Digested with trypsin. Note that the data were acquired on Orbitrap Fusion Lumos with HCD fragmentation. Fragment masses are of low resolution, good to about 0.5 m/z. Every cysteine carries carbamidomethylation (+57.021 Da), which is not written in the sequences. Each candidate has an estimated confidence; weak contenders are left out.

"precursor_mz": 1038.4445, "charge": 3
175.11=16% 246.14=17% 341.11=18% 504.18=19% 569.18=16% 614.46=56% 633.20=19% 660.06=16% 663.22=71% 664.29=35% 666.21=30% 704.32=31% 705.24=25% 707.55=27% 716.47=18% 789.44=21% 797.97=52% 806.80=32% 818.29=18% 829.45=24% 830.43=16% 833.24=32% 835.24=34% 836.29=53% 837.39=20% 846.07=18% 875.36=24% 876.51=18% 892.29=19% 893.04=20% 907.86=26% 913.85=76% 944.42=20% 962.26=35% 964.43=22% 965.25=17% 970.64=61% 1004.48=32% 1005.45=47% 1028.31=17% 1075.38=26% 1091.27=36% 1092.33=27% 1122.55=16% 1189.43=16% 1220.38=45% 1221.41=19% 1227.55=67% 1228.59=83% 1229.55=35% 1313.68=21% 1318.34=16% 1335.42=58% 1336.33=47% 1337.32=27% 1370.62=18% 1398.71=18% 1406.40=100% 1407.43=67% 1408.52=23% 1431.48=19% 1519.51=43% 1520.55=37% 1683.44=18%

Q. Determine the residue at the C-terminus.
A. Arginine (R).

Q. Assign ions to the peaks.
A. {"175.11": "y1", "246.14": "y2", "504.18": "y4", "633.20": "y5", "704.32": "y6", "833.24": "y7", "962.26": "y8", "1091.27": "y9", "1220.38": "y10", "1335.42": "y11", "1406.40": "y12", "1519.51": "y13", "663.22": "b5", "875.36": "b7", "1075.38": "b9", "1189.43": "b10", "1431.48": "b12", "716.47": "b12++", "797.97": "b13++", "1318.34": "y11-NH3", "664.29": "b5 13C", "876.51": "b7 13C", "1092.33": "y9 13C", "1221.41": "y10 13C", "1336.33": "y11 13C", "1407.43": "y12 13C", "1520.55": "y13 13C"}

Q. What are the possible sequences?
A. YRLDDPDEANQNYLADEEEEAEEEAR - 99%